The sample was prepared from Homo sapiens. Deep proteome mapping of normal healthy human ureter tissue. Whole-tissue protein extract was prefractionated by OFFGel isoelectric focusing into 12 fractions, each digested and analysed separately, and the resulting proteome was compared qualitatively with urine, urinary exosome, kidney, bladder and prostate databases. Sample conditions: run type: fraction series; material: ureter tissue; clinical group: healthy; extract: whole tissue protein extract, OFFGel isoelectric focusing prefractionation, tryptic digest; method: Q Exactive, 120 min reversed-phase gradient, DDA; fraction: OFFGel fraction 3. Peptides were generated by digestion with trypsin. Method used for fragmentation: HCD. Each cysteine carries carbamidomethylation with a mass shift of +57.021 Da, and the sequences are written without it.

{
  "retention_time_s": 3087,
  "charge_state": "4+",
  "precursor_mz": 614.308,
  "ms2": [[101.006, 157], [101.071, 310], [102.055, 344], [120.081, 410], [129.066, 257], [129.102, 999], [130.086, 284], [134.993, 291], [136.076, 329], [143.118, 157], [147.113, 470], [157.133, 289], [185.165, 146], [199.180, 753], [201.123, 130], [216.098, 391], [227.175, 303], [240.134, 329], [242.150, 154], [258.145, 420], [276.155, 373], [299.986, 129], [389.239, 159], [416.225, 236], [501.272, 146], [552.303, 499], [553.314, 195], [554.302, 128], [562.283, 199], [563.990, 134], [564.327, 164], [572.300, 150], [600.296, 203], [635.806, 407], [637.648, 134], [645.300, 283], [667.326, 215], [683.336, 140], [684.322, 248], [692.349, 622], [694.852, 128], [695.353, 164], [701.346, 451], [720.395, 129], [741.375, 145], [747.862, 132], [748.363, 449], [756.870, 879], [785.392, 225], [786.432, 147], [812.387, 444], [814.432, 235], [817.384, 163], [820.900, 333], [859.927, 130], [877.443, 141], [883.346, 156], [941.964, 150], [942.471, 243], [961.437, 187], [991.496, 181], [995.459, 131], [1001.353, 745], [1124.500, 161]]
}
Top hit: TNEKVELQELNDRFAN(+0.98)YIEK 0.98
Chemical formula: C107H168N28O38
From protein: Desmin (DES, P17661)
Residues: 106-125
Order taken from the database: T1-N2, E3-K4, N11-R13, F14-A15
What each peak is:
ion	m/z
imm(Q)	101.071
imm(E)	102.055
imm(F)	120.081
y1-H2O	129.102
y1-NH3	130.086
imm(Y)	136.076
y1	147.113
b2	216.098
LQ internal	242.150
y2-H2O	258.145
y2	276.155
y3	389.239
y4	552.303
b5	572.300
y10++	635.806
y5	667.326
b6-H2O	683.336
b6-NH3	684.322
y11++	692.349
b6	701.346
y12-H2O++	747.862
y12-NH3++	748.363
y12++	756.870
b13++	785.392
a7	786.432
y13-NH3++	812.387
b7	814.432
y13++	820.900
y14++	877.443
y15++	941.964
y15++ isotope	942.471
y16++	991.496